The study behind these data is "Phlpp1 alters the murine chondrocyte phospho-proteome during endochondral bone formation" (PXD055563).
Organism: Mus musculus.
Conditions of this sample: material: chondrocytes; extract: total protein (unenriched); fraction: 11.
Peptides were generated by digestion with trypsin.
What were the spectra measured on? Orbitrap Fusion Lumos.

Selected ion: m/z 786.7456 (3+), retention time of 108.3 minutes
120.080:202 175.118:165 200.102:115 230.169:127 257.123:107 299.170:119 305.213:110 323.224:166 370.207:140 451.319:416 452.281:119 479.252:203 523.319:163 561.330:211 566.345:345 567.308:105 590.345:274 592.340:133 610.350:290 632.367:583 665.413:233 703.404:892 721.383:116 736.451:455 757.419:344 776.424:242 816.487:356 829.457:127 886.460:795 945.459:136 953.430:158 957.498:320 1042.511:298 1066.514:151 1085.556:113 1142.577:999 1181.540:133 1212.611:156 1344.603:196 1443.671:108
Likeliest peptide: (tmtpro)-GAQAAIVVYDITNEESFAR
Conf.: very high, 99%
Modifications: a TMTpro tag on the N-terminus; Molecular formula: C98[13C]7H165N25[15N]2O34; Monoisotopic mass: 2357.2188 Da; Error: -1.6 ppm; Cleavages seen: 10 of 18; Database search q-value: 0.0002; Protein match: Ras-related protein Rab-5A (Rab5a, Q9CQD1); Protein positions: 92-110; Protein's organism: Mus musculus; Observed mass: 2357.215 Da
Annotated peaks:
120.080 202 imm(F)
175.118 165 y1
200.102 115 ?
230.169 127 ?
257.123 107 ?
299.170 119 ?
305.213 110 cleaved tag
323.224 166 ?
370.207 140 ?
451.319 416 ?
452.281 119 ?
479.252 203 ?
523.319 163 ?
561.330 211 b3
566.345 345 ?
567.308 105 ?
590.345 274 ?
592.340 133 ?
610.350 290 ?
632.367 583 b4
665.413 233 ?
703.404 892 b5
721.383 116 ?
736.451 455 ?
757.419 344 ?
776.424 242 ?
816.487 356 b6
829.457 127 ?
886.460 795 ?
945.459 136 ?
953.430 158 y8
957.498 320 ?
1042.511 298 ?
1066.514 151 y9
1085.556 113 ?
1142.577 999 ?
1181.540 133 y10
1212.611 156 ?
1344.603 196 y11
1443.671 108 y12
Apparently also in the isolation window: (tmtpro)-FASFEAQGALANIAVDK(tmtpro) (3+), giving 451.319 y1 | 523.319 b2 | 566.345 y2 | 610.350 b3 | 665.413 y3 | 736.451 y4 | 757.419 b4 | 886.460 b5 | 957.498 b6 | 1085.556 b7 | 1142.577 b8